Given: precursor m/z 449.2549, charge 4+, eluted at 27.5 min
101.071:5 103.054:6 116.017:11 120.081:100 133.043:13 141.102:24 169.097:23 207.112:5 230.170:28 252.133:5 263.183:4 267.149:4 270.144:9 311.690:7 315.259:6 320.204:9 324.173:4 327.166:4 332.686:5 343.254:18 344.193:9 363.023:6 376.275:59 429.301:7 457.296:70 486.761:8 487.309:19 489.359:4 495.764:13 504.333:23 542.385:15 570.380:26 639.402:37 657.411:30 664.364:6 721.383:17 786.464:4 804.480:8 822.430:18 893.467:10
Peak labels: 376.275 [y1] | 504.333 [y2] | 664.364 [y3] | 332.686 [y3^2+] | 721.383 [y4] | 822.430 [y5] | 893.467 [y6] | 495.764 [y7^2+] | 343.254 [b1] | 457.296 [b2] | 570.380 [b3] | 657.411 [b4] | 804.480 [b5] | 487.309 [y2-NH3] | 324.173 [y3-NH3^2+] | 486.761 [y7-H2O^2+] | 639.402 [b4-H2O] | 786.464 [b5-H2O] | 315.259 [a1] | 429.301 [a2] | 542.385 [a3] | 141.102 [internal-PA-CO] | 169.097 [internal-PA] | 252.133 [internal-PAT-H2O] | 270.144 [internal-PAT] | 327.166 [internal-PATG] | 101.071 [immonium Q] | 120.081 [immonium F] | 133.043 [immonium C(cam)] | 230.170 [cleaved tag]
Peptide matches: {"[TMT6plex]-LNISFPATGC[Carbamidomethyl]QK[TMT6plex]": "99%"}
PTMs: a TMT 6/10/11-plex tag on the N-terminus, carbamidomethylation on C10 and a TMT 6/10/11-plex tag on K12; Elemental formula: C74[13C]8H134N18[15N]2O22S; Error: -0.4 ppm; Share of listed intensity explained: 90%; Bond coverage: 11 of 11

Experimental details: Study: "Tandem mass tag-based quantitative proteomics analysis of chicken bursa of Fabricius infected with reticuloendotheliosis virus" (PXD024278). Sample: Gallus gallus. Experimental condition: strain: specific-pathogen-free chicken; material: bursa of Fabricius; fraction: 5. Digested with trypsin. Instrument used: Q Exactive Plus. Fragmentation used: HCD.